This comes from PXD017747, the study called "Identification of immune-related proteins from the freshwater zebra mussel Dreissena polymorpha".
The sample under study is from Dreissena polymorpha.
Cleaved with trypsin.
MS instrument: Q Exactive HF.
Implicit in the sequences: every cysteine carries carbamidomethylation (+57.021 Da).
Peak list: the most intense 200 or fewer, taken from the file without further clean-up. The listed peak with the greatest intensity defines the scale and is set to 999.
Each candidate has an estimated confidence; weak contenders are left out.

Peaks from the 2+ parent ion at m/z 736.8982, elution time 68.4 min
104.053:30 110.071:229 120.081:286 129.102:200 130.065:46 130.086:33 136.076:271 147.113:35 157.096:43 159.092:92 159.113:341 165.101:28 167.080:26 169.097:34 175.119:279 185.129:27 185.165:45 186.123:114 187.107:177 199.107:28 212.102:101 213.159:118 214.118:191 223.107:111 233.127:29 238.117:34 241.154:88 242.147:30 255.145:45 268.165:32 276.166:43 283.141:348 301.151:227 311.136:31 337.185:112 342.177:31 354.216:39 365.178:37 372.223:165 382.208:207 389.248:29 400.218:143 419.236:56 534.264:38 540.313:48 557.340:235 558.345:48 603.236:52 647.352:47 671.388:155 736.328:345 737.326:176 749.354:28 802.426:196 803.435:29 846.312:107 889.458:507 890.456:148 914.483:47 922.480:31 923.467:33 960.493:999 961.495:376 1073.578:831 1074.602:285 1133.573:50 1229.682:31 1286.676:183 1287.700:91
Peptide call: SVGGVIASMNPALTR
ID confidence: 99%
Lower-ranked matches: nothing close
Formula: C62H109N19O20S; Calculated monoisotopic mass: 1471.7817 Da; Mass error: +0.1 ppm; Bonds covered: 11 of 14; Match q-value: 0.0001; From protein: Piwi (DPMN_150059, A0A9D4J1P3); Species: Dreissena polymorpha
Peak annotations:
| m/z | ion |
|---|---|
| 104.053 | immonium M |
| 129.102 | internal VG-CO |
| 157.096 | internal VG |
| 159.113 | a2 |
| 169.097 | b2-H2O |
| 175.119 | y1 |
| 185.129 | internal IA |
| 185.165 | internal VI-CO |
| 187.107 | b2 |
| 212.102 | internal NP |
| 213.159 | internal VI |
| 214.118 | internal VGG |
| 276.166 | y2 |
| 283.141 | b4-H2O |
| 301.151 | b4 |
| 372.223 | y3-NH3 |
| 382.208 | b5-H2O |
| 389.248 | y3 |
| 400.218 | b5 |
| 540.313 | y5-NH3 |
| 557.340 | y5 |
| 558.345 | y5 13C |
| 671.388 | y6 |
| 889.458 | y8 |
| 890.456 | y8 13C |
| 960.493 | y9 |
| 961.495 | y9 13C |
| 1073.578 | y10 |
| 1229.682 | y12 |
| 1286.676 | y13 |